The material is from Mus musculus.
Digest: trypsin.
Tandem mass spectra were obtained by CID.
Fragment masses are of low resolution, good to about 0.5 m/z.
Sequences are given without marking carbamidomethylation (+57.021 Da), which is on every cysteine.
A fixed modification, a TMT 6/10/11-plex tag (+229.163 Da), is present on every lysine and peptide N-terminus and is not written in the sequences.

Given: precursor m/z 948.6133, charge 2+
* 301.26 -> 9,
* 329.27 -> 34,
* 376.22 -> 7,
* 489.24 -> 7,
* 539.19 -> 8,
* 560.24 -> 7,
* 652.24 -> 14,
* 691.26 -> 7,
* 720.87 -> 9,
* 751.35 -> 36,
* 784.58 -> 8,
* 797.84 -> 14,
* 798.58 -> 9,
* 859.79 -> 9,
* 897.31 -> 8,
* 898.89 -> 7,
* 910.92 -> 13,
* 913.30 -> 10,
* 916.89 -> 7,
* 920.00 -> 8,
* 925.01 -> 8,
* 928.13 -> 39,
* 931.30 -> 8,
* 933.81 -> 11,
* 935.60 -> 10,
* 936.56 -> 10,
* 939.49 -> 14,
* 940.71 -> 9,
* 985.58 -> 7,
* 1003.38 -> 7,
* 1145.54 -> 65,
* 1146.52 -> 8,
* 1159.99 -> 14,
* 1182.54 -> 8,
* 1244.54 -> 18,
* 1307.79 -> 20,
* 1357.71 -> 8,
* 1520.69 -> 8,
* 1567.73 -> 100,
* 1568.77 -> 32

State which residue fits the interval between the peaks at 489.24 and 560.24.
A gap of 71.00 fits alanine (A), residue mass 71.04.

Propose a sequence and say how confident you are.
  VPIIVPIMMLAIK | 99%

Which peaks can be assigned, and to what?
1567.73 [y12], 1145.54 [y8], 751.35 [b5], 329.27 [b1], 1568.77 [y12 13C], 1244.54 [y9], 652.24 [b4], 939.49 [parent-H2O++], 935.60 [y6], 301.26 [a1], 539.19 [b3], 784.58 [y12++], 1520.69 [b12], 1357.71 [y10], 1146.52 [y8 13C], 489.24 [y2], 376.22 [y1], 560.24 [y3]

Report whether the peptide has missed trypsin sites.
No missed sites.

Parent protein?
AP-3 complex subunit beta-2 (Ap3b2, Q9JME5), residues 139 to 151.

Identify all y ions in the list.
y1, y2, y3, y6, y8, y9, y10 and y12.

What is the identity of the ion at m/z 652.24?
The m/z 652.24 peak is b4, meaning the first 4 residues (VPII), charge 1+.